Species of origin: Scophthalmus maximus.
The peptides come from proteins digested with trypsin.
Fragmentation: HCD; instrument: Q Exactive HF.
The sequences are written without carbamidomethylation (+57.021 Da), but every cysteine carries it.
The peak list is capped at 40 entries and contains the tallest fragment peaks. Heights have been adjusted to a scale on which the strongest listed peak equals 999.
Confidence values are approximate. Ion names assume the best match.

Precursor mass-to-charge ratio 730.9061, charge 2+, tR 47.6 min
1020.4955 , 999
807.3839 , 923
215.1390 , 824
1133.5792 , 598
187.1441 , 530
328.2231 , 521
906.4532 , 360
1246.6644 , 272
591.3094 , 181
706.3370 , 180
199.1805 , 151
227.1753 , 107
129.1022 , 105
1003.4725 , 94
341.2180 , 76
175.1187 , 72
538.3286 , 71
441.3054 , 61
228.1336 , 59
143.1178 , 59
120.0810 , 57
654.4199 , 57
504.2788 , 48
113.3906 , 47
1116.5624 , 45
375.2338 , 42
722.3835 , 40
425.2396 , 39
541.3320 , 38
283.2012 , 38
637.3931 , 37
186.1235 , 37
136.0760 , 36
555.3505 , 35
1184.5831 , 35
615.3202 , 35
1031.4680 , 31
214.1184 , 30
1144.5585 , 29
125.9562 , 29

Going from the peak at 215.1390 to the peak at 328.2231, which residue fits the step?
Observed difference: 113.0841. Matching residue: leucine or isoleucine (L/I). Residue mass: 113.0841.

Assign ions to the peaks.
y1 +R = 175.1187 | y3 +SI = 375.2338 | y4 +E = 504.2788 | y5 +S = 591.3094 | y6 +D = 706.3370 | y7 +T = 807.3839 | y8 +V = 906.4532 | y9 +N = 1020.4955 | y10 +L = 1133.5792 | y11 +L = 1246.6644 | b2 +TL = 215.1390 | b3 +L = 328.2231 | b4 +L = 441.3054 | b5 +N = 555.3505 | b6 +V = 654.4199 | y9-NH3 = 1003.4725 | y10-NH3 = 1116.5624 | y11-NH3(2+) = 615.3202 | b5-NH3 = 538.3286 | b6-NH3 = 637.3931 | a2 = 187.1441 | parent-NH3(2+) = 722.3835 | internal NV-CO = 186.1235 | internal LL-CO = 199.1805 | internal NV = 214.1184 | internal LL = 227.1753 | internal LN = 228.1336 | internal LLN = 341.2180

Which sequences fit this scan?
- TLLLNVTDSESIR, 90%

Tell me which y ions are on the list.
y1, y3, y4, y5, y6, y7, y8, y9, y10 and y11.

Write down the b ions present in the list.
b2, b3, b4, b5 and b6.

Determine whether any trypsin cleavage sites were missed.
None were missed.

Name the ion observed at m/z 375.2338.
That peak, m/z 375.2338, is y3: the last 3 residues (SIR), charge 1+.